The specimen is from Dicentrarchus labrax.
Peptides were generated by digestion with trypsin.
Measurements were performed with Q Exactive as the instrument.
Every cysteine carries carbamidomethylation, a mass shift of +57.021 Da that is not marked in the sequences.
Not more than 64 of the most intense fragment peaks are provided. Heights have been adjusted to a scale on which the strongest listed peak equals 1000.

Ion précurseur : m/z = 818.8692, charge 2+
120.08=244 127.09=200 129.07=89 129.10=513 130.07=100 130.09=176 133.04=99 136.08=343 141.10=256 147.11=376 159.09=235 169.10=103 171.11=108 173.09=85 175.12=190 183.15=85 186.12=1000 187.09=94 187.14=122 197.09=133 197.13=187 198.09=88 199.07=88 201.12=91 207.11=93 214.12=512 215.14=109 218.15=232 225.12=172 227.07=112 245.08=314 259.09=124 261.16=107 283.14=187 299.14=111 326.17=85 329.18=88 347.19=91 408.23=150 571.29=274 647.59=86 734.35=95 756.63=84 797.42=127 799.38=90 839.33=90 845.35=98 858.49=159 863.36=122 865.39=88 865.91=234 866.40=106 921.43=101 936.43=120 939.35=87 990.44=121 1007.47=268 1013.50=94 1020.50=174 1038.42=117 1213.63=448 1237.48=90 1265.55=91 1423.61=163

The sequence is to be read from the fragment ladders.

For precursor m/z 818.8692 and charge 2+: neutral mass 1635.724 Da.

y series read C-terminus first; origin at water plus a proton (19.018):
y1 147.11: +128.09 = K
y2 261.16: +114.05 = N
y3 408.23: +147.07 = F
y4 571.29: +163.06 = Y
y5 734.35: +163.06 = Y
y6 865.39: +131.04 = M
y7 936.43: +71.04 = A
y8 1007.47: +71.04 = A
y10 1265.55: +258.08 = tentatively E + E
y12 1423.61: +158.06 = a gap consistent with A + S, or G + T
From the last y ion to the intact peptide (MH+): 213.12 = a gap consistent with G + R, or N + V

Putting the steps together: [213.12][158.06][258.08]AAMYYFNK. This is not a full sequence.

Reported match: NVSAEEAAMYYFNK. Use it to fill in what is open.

Gap 213.12 -> NV (213.111)
Gap 158.06 -> SA (158.069)
Gap 258.08 -> EE (258.085)
Its calculated mass is 1635.724 Da, and the precursor gives 1635.724.

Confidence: 99%
Annotated peaks: 186.12 [a(2)], 129.10 [y(1)-18], 214.12 [b(2)], 147.11 [y(1)], 136.08 [Y immonium], 571.29 [y(4)], 1007.47 [y(8)], 120.08 [F immonium], 283.14 [b(3)-18], 130.09 [y(1)-17], 1423.61 [y(12)], 408.23 [y(3)], 197.09 [b(2)-17], 259.09 [int. EE], 990.44 [y(8)-17], 936.43 [y(7)], 261.16 [y(2)], 734.35 [y(5)], 1265.55 [y(10)], 865.39 [y(6)]